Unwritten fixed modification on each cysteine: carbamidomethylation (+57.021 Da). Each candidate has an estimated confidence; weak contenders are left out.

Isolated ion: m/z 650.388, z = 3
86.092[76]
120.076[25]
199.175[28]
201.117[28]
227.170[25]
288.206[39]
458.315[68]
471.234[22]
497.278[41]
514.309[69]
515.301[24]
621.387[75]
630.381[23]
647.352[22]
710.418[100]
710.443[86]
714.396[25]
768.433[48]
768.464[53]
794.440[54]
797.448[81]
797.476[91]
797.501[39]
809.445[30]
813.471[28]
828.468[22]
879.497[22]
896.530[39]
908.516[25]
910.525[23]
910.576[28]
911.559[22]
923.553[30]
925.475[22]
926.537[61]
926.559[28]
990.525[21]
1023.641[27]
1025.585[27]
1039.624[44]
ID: LLGSLDEVVLLSPVPELR
Estimated probability: 90%
Modifications: none; Molecular formula: C89H153N21O27; Share of listed intensity explained: 24%; Bonds covered: 5 of 17; Protein match: Anaphase-promoting complex subunit 1 (ANAPC1, Q9H1A4); Observed mass: 1948.142 Da; Residues whose order the peaks leave open: L1-V9, P13-E16, L17-R18
Peak assignments: y2 (288.21), y4-NH3 (497.28), y6 (710.42), y7 (797.45), b8-H2O (809.45), b9-H2O (908.52), y8 (910.53), b9 (926.54)

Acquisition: Sample organism: Homo sapiens. Sample details: strain: 414C2 induced pluripotent stem cell line; material: cells. The protease used was trypsin. Acquisition instrument: TripleTOF 5600.